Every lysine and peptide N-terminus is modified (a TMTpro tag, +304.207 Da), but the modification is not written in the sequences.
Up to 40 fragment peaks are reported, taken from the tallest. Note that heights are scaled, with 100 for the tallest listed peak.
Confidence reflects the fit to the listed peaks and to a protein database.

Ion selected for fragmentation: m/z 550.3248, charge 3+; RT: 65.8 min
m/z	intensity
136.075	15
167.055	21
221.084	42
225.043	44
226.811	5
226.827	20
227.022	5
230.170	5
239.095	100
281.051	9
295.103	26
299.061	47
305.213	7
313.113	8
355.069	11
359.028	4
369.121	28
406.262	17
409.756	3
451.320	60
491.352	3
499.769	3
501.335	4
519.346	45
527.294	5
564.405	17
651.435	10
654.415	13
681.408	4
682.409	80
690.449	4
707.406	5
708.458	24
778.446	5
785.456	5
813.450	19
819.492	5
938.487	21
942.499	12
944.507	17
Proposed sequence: TLYMQGSLK (0.99)
Modified residues: only the fixed ones | Precursor error: +0.6 ppm | Cleavages seen: 8 of 8 | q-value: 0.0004 | Neutral mass: 1647.953 Da
Assigned peaks:
m/z 136.075: immonium Y
m/z 305.213: whole tag
m/z 406.262: b1
m/z 409.756: y5-H2O(2+)
m/z 451.320: y1
m/z 491.352: a2
m/z 501.335: b2-H2O
m/z 519.346: b2
m/z 564.405: y2
m/z 651.435: y3
m/z 654.415: a3
m/z 682.409: b3
m/z 690.449: y4-H2O
m/z 708.458: y4
m/z 785.456: a4
m/z 813.450: b4
m/z 819.492: y5-NH3

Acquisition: Proteolytic enzyme: trypsin. What were the spectra measured on? Orbitrap Fusion Lumos.